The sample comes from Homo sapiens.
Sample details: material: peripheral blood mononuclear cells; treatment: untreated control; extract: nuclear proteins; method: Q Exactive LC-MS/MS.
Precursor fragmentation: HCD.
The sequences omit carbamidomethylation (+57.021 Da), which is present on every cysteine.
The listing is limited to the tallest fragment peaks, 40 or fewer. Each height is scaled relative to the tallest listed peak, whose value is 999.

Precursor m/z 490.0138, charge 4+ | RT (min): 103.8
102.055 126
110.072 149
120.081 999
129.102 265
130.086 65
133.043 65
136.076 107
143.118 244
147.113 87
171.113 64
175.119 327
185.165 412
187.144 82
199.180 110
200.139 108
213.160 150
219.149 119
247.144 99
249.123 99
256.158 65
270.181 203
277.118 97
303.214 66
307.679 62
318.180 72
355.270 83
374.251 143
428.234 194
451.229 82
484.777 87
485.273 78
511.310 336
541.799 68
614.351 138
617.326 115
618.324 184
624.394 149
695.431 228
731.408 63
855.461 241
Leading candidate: LVGLFEDTNLCAIHAKR - 99%
PTMs: only the fixed ones
Bond coverage: 11 of 16
Neutral mass: 1956.026 Da
Order not fixed by the main ion series: L1-V2, L4-T8
Fragment annotation: 175.12 -> y1 | 303.21 -> y2 | 374.25 -> y3 | 511.31 -> y4 | 256.16 -> y4++ | 624.39 -> y5 | 695.43 -> y6 | 855.46 -> y7 | 428.23 -> y7++ | 484.78 -> y8++ | 541.80 -> y9++ | 213.16 -> b2 | 270.18 -> b3 | 185.17 -> a2 | 143.12 -> internal GL-CO | 171.11 -> internal GL | 200.14 -> internal AK | 249.12 -> internal FE-CO | 277.12 -> internal FE | 318.18 -> internal GLF | 102.06 -> imm. E | 110.07 -> imm. H | 120.08 -> imm. F | 133.04 -> imm. C(cam)